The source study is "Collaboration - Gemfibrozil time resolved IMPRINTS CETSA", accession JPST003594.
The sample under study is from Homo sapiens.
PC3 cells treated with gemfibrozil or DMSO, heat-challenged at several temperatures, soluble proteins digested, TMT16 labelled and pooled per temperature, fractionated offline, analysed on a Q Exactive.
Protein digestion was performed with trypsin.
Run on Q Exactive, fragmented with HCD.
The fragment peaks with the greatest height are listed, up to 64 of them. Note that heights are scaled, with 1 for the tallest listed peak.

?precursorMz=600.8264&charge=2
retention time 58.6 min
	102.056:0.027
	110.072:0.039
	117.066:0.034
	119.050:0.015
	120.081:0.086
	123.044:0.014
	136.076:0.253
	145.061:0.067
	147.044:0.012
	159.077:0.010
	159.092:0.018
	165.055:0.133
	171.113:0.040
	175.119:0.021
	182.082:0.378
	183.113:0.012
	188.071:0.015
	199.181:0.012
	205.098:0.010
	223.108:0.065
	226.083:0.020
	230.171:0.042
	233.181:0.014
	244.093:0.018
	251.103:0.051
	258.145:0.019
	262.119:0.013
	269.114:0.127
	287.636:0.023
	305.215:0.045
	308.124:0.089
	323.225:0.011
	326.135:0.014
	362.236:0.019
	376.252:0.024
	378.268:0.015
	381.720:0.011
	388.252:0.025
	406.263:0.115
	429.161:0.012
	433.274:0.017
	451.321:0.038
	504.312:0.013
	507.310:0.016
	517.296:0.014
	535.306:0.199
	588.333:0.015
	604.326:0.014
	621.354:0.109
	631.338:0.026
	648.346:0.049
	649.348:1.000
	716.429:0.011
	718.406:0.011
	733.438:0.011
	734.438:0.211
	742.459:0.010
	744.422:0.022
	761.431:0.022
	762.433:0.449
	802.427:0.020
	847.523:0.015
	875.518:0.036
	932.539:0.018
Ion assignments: {"182.082": "y1 +Y", "269.114": "y2 +S", "326.135": "y3 +G", "406.263": "b1 +[TMTpro]-T", "535.306": "b2 +E", "649.348": "b3 +N", "762.433": "b4 +L", "875.518": "b5 +L", "932.539": "b6 +G", "251.103": "y2-H2O", "308.124": "y3-H2O", "517.296": "b2-H2O", "631.338": "b3-H2O", "744.422": "b4-H2O", "378.268": "a1", "507.310": "a2", "621.354": "a3", "734.438": "a4", "847.523": "a5", "117.066": "internal GS-CO", "145.061": "internal GS", "171.113": "internal LG", "226.083": "internal EN-H2O", "244.093": "internal EN", "258.145": "internal LGS", "102.056": "imm. E", "136.076": "imm. Y", "305.215": "cleaved tag"}
Match: [TMTpro]-TENLLGSY (confidence 99%)
Elemental formula: C47[13C]7H86N10[15N]2O18
Monoisotopic mass: 1199.6359 Da
Precursor error: +2.0 ppm
Explained intensity: 79%
Backbone bonds with an ion: 7 of 7
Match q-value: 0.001
Termini: one end was not made by the enzyme
Stretches of unproven order: none